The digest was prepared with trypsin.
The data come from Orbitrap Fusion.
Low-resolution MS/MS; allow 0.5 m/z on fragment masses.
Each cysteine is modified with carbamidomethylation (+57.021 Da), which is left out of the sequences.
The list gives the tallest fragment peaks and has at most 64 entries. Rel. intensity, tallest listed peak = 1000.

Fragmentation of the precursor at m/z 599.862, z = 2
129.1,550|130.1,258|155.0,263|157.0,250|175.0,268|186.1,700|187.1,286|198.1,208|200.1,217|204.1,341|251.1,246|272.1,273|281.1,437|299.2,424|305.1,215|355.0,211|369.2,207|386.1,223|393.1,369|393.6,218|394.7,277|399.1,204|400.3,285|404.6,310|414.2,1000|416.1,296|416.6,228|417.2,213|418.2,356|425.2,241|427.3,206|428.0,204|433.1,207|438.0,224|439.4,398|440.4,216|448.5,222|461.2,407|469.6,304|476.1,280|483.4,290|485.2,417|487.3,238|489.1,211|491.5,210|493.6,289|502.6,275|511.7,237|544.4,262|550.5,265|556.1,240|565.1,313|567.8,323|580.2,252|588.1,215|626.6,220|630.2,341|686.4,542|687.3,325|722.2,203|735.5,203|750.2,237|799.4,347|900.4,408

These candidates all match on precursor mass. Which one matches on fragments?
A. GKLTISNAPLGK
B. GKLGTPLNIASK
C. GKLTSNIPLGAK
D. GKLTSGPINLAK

A; GKLTISNAPLGK. The number of matched b and y ions is 10 for A, 6 for B, 8 for C and 8 for D.

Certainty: 99%
Assigned peaks:
204.1  y2
414.2  y4
485.2  y5
686.4  y7
799.4  y8
900.4  y9
186.1  b2
299.2  b3
129.1  y1-H2O
281.1  b3-H2O
400.3  b4 or y8 2+